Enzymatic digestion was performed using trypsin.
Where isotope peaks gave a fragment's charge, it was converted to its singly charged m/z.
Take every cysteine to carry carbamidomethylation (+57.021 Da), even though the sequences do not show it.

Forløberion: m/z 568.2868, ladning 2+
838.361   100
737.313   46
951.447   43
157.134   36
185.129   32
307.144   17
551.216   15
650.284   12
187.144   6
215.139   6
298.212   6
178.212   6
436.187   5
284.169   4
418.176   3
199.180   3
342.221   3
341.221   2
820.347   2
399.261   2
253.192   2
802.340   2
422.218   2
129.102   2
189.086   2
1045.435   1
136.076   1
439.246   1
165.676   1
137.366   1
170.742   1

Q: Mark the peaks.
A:
y1-H2O 129.102
a2 157.134
b2 185.129
IT-CO internal 187.144
TS internal 189.086
IT internal 215.139
b3 298.212
y2 307.144
b4 399.261
y3-H2O 418.176
y3 436.187
y4 551.216
y5 650.284
y6 737.313
y7-H2O 820.347
y7 838.361
y8 951.447

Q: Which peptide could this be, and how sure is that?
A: ALITSVDECK
Estimated confidence: very high